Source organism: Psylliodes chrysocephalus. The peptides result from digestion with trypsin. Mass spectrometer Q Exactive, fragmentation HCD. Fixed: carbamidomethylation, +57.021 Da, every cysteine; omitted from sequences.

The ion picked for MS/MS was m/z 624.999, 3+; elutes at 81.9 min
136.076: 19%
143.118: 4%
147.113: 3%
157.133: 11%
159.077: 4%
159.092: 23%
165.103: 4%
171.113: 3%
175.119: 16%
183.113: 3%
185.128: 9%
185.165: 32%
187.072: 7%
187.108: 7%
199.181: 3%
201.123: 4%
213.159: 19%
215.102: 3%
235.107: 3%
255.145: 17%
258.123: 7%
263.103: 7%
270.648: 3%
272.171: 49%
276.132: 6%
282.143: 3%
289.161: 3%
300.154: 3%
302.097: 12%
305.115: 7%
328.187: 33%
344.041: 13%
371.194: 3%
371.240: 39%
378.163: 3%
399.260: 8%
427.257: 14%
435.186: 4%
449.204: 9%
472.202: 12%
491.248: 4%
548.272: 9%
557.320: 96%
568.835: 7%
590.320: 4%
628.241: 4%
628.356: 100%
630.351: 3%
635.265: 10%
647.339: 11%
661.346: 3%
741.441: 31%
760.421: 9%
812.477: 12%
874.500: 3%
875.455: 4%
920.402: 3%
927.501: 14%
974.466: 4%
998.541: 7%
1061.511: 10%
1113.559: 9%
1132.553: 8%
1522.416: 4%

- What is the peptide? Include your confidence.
  IVDVYGLDADALAWVPR (confidence 0.99)

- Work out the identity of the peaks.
  136.076 = Imm-Y; 143.118 = internal-GL-CO; 157.133 = internal-AL-CO; 159.077 = internal-DA-CO; 159.092 = Imm-W; 171.113 = internal-GL; 175.119 = y1; 185.128 = internal-AL; 185.165 = a2; 187.072 = internal-DA; 187.108 = internal-VD-CO; 213.159 = b2; 215.102 = internal-VD; 255.145 = y2-NH3; 258.123 = internal-AW; 270.648 = y4-NH3 2+; 272.171 = y2; 300.154 = internal-LDA; 302.097 = internal-DAD; 328.187 = b3; 371.194 = internal-ADAL; 371.240 = y3; 378.163 = internal-DVY; 399.260 = a4; 427.257 = b4; 435.186 = internal-DVYG; 449.204 = internal-YGLD; 557.320 = y4; 590.320 = b5; 628.356 = y5; 647.339 = b6; 741.441 = y6; 760.421 = b7; 812.477 = y7; 875.455 = b8; 927.501 = y8; 998.541 = y9; 1061.511 = b10; 1113.559 = y10; 1132.553 = b11

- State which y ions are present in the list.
  y1, y2, y3, y4, y5, y6, y7, y8, y9 and y10.

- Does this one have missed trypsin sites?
  It has none.

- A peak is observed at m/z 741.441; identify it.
  You are looking at y6 at m/z 741.441, which corresponds to the last 6 residues (LAWVPR), charge 1+.

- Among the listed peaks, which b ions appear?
  b2, b3, b4, b5, b6, b7, b8, b10 and b11.